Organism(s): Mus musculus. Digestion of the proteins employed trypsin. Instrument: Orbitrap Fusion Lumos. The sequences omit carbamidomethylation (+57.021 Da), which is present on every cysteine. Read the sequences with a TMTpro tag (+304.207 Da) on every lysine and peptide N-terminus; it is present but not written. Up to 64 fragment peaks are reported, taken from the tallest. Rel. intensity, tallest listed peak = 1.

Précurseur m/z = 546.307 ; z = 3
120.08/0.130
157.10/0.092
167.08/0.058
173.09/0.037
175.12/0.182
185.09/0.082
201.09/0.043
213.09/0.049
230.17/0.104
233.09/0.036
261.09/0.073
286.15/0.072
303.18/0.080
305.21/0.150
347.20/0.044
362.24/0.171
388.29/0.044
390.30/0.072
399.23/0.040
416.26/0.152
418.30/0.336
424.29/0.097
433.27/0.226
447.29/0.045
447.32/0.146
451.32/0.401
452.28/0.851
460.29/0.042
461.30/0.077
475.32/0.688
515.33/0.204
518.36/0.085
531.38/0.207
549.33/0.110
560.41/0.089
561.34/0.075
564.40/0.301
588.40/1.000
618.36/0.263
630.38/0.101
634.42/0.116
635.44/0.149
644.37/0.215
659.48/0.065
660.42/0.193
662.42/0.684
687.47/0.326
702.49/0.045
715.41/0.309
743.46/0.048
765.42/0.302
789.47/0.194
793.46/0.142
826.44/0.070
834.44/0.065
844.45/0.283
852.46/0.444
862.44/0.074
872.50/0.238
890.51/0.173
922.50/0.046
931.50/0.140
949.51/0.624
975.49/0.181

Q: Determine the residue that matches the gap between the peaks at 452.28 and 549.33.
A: The gap amounts to 97.05; the matching residue is proline (P) at residue mass 97.05.

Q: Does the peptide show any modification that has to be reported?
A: No modification to report.

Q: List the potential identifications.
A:
- FPLMEAEVLQR (confidence 99%)

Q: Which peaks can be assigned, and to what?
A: b1 452.28; b3 662.42; y6 715.41; y7 844.45; y5 644.37; y4 515.33; y1 175.12; y8 975.49; y3 416.26; tag ion 305.21; b4 793.46; imm(F) 120.08; a3 634.42; b2 549.33; a1 424.29; y2 303.18; y2-NH3 286.15; y7-H2O 826.44; b5 922.50; y3-NH3 399.23
Another precursor seems to contribute: IIEETLALK, 3+, precursor 546.68. Ions: y1 451.32; b2 531.38; y2 564.40; y3 635.44; b3 660.42; b4 789.47; b5 890.51